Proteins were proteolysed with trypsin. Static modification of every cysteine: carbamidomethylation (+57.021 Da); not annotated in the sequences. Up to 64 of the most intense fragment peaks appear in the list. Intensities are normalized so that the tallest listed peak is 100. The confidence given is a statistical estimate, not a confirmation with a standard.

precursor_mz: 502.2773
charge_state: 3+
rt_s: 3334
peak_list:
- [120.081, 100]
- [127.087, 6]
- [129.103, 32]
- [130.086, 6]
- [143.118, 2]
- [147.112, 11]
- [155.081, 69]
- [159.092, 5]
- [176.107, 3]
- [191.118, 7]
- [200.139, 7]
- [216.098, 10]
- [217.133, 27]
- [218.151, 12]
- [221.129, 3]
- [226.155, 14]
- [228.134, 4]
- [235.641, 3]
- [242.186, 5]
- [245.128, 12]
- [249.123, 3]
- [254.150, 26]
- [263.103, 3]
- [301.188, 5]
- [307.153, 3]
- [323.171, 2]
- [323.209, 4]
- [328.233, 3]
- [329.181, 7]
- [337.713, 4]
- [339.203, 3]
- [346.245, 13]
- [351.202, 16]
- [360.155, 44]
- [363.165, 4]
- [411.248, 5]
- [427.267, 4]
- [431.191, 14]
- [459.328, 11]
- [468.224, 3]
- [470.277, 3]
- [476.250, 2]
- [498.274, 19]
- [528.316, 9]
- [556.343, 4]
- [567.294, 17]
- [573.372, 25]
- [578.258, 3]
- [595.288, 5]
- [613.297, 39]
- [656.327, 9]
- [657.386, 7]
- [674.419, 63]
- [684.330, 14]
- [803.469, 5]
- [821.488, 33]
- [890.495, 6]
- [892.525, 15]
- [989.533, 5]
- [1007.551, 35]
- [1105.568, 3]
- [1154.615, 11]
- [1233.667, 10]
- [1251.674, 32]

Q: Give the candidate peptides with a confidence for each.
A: PGVPFDAFTNLKAK
Confidence: 99%

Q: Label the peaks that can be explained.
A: imm(F) 120.081, a2 127.087, y1-H2O 129.103, y1-NH3 130.086, y1 147.112, b2 155.081, y2-H2O 200.139, internal TN 216.098, internal PF-CO 217.133, y2 218.151, internal FT-CO 221.129, a3 226.155, internal NL 228.134, internal LK 242.186, internal PF 245.128, internal FT 249.123, b3 254.150, internal FD 263.103, a4 323.209, y3-H2O 328.233, internal TNL 329.181, y6²⁺ 337.713, y3 346.245, b4 351.202, internal PFD 360.155, internal FTN 363.165, y7²⁺ 411.248, internal NLKA 427.267, internal PFDA 431.191, y4 459.328, a5 470.277, internal FTNL 476.250, b5 498.274, y5-NH3 556.343, y5 573.372, internal PFDAF 578.258, b6-H2O 595.288, b6 613.297, y6 674.419, b7 684.330, y7-H2O 803.469, y7 821.488, y8 892.525, y9-H2O 989.533, y9 1007.551, y10 1154.615, y11-H2O 1233.667, y11 1251.674

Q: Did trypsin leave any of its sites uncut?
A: Yes, 1: after K12.

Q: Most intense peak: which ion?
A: Ion: imm(F). m/z: 120.081. Corresponds to the immonium ion of phenylalanine.